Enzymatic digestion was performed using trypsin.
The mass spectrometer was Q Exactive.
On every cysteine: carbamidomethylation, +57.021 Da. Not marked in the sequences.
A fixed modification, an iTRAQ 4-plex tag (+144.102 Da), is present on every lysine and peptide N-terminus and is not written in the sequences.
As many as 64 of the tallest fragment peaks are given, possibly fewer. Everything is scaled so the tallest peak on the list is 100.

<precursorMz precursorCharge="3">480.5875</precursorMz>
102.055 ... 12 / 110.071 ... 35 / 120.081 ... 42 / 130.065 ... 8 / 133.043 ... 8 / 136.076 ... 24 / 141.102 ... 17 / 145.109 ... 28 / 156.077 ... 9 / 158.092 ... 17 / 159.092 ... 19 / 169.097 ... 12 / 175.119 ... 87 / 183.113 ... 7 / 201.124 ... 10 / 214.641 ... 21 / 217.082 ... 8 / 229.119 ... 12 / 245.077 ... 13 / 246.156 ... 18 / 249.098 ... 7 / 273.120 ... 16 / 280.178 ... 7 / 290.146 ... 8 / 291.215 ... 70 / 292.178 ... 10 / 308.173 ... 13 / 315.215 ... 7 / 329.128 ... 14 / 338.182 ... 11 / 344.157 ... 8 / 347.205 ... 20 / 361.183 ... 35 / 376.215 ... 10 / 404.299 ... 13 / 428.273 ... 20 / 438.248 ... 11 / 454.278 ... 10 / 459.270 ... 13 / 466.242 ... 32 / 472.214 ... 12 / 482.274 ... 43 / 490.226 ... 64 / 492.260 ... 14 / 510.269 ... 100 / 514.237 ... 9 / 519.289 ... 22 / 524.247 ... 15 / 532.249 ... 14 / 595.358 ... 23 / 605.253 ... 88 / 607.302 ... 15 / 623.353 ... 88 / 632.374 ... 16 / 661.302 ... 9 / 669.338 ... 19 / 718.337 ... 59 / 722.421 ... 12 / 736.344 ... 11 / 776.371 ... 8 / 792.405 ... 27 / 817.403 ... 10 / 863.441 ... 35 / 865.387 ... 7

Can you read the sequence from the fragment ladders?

Converting the precursor at m/z 480.5875 (3+) to neutral mass gives 1438.741 Da.

y ions read from the C-terminal end; the starting point is water plus a proton (19.018):
y1 175.119: +156.101 = R
y2 290.146: +115.027 = D
y3 361.183: +71.037 = A
y4 490.226: +129.043 = E
y5 605.253: +115.027 = D
y6 718.337: +113.084 = L/I
y7 817.403: +99.066 = V
From: last y ion; to: whole peptide (MH+); difference: 622.34 = a gap that this step does not resolve

b series | from N-terminus | start H+ (1.007):
b1 246.156: +245.149 = T with the terminal +144.10
b2 347.205: +101.049 = T
b3 510.269: +163.064 = Y
b4 623.353: +113.084 = L/I
b5 722.421: +99.068 = V

The matched peptide is TTYLVLDEADR, calculated mass 1438.743 Da. The mass differences alone cannot distinguish L from I.

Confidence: 99%
Explained peaks:
* 510.269 = b_3
* 623.353 = b_4
* 605.253 = y_5
* 175.119 = y_1
* 490.226 = y_4
* 718.337 = y_6
* 482.274 = a_3
* 361.183 = y_3
* 145.109 = intact tag
* 136.076 = imm Y
* 595.358 = a_4
* 347.205 = b_2
* 246.156 = b_1
* 158.092 = y_1-NH3
* 273.120 = y_2-NH3
* 492.260 = b_3-H2O
* 245.077 = int(DE)
* 102.055 = imm E
* 472.214 = y_4-H2O
* 229.119 = int(LD)
* 722.421 = b_5
* 817.403 = y_7
* 201.124 = int(LD-CO)
* 290.146 = y_2
* 344.157 = y_3-NH3
* 217.082 = int(DE-CO)